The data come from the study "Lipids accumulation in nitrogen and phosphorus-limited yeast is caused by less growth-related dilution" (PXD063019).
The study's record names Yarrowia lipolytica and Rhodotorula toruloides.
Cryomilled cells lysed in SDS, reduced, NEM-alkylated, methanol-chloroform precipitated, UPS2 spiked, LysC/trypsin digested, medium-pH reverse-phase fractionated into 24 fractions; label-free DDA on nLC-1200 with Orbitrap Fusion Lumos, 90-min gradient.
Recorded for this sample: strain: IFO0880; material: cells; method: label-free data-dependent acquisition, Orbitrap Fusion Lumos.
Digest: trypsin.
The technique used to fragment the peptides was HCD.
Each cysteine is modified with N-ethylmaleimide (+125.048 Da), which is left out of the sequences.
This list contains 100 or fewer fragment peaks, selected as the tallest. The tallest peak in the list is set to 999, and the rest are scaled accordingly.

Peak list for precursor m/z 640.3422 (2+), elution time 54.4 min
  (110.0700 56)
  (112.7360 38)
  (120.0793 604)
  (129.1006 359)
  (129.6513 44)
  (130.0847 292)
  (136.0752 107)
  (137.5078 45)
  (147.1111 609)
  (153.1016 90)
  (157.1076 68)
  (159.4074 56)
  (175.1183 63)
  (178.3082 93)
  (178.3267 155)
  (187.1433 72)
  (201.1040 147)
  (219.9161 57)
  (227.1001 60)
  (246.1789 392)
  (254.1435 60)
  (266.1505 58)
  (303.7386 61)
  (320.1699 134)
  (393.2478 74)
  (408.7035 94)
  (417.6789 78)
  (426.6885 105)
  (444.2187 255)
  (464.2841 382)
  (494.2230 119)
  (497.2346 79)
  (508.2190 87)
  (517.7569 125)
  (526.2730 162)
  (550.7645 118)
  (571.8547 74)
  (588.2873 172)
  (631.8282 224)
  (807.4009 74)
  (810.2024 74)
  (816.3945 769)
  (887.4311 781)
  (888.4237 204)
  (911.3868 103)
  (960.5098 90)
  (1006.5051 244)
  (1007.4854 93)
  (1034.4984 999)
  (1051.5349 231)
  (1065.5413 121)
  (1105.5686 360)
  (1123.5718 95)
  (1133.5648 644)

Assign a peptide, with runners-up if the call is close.
1. RYPGNLDAFVK (prob. 99%)

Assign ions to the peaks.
[(147.11, "y1+"), (246.18, "y2+"), (393.25, "y3+"), (464.28, "y4+"), (960.51, "y9+"), (1123.57, "y10+"), (320.17, "b2+"), (588.29, "b5+"), (816.39, "b7+"), (408.70, "b7++"), (887.43, "b8+"), (444.22, "b8++"), (1034.50, "b9+"), (517.76, "b9++"), (1133.56, "b10+"), (129.10, "y1-H2O+"), (130.08, "y1-NH3+"), (1105.57, "y10-H2O+"), (1006.51, "a9+"), (631.83, "p-NH3++"), (497.23, "internal PGNLD"), (120.08, "immonium F"), (136.08, "immonium Y")]